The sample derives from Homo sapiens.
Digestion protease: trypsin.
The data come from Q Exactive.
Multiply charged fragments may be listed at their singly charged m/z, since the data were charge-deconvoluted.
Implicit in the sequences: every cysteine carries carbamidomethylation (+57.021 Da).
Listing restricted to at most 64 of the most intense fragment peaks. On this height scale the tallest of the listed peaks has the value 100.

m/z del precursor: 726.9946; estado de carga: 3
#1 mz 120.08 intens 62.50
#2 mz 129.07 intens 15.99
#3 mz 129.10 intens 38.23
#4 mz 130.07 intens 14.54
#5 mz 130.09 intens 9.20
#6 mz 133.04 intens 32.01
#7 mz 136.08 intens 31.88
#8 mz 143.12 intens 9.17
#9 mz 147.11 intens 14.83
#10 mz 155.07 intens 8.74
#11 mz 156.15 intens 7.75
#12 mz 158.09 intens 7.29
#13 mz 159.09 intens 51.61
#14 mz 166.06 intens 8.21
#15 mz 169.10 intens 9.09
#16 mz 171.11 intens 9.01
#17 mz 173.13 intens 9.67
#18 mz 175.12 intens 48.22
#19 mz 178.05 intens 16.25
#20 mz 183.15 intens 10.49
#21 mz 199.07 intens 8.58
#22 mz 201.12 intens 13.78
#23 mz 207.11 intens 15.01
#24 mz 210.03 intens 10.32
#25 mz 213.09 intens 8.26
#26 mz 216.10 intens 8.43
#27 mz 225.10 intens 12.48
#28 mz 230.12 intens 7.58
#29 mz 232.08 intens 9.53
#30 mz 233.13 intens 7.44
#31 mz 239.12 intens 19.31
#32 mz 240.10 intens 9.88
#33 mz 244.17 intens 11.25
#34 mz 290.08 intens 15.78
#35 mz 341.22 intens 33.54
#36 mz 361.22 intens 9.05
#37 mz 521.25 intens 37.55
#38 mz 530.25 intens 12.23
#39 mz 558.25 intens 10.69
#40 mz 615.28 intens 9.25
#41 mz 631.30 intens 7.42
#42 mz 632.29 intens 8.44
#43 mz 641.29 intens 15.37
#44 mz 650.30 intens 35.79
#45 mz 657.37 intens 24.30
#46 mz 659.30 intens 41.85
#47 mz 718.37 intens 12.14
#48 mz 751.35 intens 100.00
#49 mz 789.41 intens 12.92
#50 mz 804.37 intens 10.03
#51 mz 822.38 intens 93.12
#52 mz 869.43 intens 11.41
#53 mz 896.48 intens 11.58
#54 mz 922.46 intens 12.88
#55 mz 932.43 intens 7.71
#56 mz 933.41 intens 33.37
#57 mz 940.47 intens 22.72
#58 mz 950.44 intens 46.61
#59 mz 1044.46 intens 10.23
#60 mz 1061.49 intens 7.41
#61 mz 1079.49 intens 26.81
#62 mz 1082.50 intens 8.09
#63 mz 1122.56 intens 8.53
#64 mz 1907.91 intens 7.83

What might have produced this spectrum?
- FSWHTPLACEQATECSVR | very high, 99%

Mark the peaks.
y6 = 751.35, y7 = 822.38, immonium F = 120.08, immonium W = 159.09, y1 = 175.12, y8 = 950.44, b5 = 659.30, y4 = 521.25, y5 = 650.30, y8-NH3 = 933.41, immonium C(cam) = 133.04, y9 = 1079.49, b8 = 940.47, int. HT = 239.12, int. CE = 290.08, b5-H2O = 641.29, a2 = 207.11, b8-H2O = 922.46, a4 = 530.25, b7 = 869.43, b4 = 558.25, y7-H2O = 804.37, int. AC = 232.08, b10++ = 615.28, y3 = 361.22, b9-H2O = 1082.50, y8-H2O = 932.43, a5 = 631.30, y1-NH3 = 158.09

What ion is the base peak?
m/z: 751.35 | Ion: y6 | Description: the last 6 residues (TECSVR), charge 1+

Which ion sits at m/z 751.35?
What appears at m/z 751.35 is y6, namely the last 6 residues (TECSVR), charge 1+.